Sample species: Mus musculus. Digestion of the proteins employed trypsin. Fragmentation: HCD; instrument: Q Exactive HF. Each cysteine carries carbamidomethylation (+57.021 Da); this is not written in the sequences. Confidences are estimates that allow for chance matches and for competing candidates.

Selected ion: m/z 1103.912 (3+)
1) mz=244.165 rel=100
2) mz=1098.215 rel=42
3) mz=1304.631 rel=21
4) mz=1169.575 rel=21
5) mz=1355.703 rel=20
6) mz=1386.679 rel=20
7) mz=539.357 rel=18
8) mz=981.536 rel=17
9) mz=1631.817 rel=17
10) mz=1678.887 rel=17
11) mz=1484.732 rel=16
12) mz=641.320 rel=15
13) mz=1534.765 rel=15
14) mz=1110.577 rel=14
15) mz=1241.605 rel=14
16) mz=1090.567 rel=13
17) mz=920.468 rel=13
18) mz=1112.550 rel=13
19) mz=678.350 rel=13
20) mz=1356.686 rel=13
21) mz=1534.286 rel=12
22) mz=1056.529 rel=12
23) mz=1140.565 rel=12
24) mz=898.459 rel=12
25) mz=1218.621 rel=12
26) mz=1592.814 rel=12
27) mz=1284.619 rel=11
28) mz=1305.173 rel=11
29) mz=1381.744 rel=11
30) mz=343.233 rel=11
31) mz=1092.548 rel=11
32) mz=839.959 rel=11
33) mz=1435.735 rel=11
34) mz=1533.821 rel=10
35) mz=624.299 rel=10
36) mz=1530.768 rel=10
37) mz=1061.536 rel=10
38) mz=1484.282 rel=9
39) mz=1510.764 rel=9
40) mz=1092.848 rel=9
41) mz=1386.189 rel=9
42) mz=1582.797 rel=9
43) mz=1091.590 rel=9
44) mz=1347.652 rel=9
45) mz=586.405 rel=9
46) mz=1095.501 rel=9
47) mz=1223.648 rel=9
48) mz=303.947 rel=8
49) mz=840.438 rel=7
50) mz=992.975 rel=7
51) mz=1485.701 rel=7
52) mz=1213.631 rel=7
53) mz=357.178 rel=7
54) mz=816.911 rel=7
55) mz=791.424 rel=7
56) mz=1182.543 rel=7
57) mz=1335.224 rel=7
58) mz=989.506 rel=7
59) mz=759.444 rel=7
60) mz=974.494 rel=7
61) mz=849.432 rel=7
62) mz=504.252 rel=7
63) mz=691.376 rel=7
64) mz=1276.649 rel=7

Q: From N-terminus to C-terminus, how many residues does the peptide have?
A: Residue count: 29.

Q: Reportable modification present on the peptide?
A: Negative.

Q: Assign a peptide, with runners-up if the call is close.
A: GNLEQVKEYQDLLTPLLHQTTEGYPVVPK 99%

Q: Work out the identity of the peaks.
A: 244.17 y2 | 343.23 y3 | 357.18 int. NLE | 539.36 y5 | 624.30 b6-17 | 641.32 b6 | 678.35 y12(2+) | 759.44 y7 | 791.42 y14(2+) | 839.96 y15(2+) | 898.46 b8 | 1061.54 b9 | 1090.57 y10 | 1110.58 b19(2+) | 1218.62 y11 | 1304.63 b11 | 1335.22 y23(2+) | 1355.70 y12 | 1386.19 b24(2+) | 1386.68 b24(2+) M+1 | 1484.28 b26(2+) | 1530.77 b13 | 1533.82 b27(2+) | 1631.82 b14 | 1678.89 y15

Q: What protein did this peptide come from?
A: Phosphorylase b kinase regulatory subunit beta (Phkb, Q7TSH2), residues 372 to 400.

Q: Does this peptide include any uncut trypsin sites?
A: Yes, 1; the enzyme did not cut after K7.

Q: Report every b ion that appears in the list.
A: b6, b8, b9, b11, b13, b14, b19, b24, b26 and b27.